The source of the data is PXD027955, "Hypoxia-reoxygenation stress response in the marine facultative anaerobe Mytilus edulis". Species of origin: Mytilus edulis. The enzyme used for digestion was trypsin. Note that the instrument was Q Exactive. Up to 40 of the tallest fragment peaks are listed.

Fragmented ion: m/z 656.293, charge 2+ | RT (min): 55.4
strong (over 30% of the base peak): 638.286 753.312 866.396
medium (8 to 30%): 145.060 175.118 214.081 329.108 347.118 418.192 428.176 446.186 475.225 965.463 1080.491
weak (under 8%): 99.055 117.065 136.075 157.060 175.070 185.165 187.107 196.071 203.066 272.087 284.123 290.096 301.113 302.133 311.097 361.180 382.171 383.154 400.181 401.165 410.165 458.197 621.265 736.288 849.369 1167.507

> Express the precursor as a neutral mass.
1310.571 Da, obtained as 2 × (m/z − 1.00728).

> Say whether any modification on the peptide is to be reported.
None to report.

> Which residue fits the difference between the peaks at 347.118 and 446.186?
Taking the difference yields 99.068, in agreement with valine (V), residue mass 99.068.

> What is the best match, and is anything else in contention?
GSSDVIDYNGER
Match probability: 0.99

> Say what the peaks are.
[(175.118, "y1+"), (361.180, "y3+"), (475.225, "y4+"), (638.286, "y5+"), (753.312, "y6+"), (866.396, "y7+"), (965.463, "y8+"), (1080.491, "y9+"), (145.060, "b2+"), (347.118, "b4+"), (446.186, "b5+"), (458.197, "y4-NH3+"), (621.265, "y5-NH3+"), (736.288, "y6-NH3+"), (849.369, "y7-NH3+"), (214.081, "b3-H2O+"), (329.108, "b4-H2O+"), (428.176, "b5-H2O+"), (117.065, "a2+"), (418.192, "a5+"), (157.060, "SS-H2O internal"), (175.070, "SS internal"), (203.066, "SD internal"), (272.087, "SSD-H2O internal"), (284.123, "SDV-H2O internal"), (290.096, "SSD internal"), (301.113, "NGE internal"), (302.133, "SDV internal"), (136.075, "Imm-Y")]

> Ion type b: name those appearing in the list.
b2, b4 and b5.

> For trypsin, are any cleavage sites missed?
No missed sites.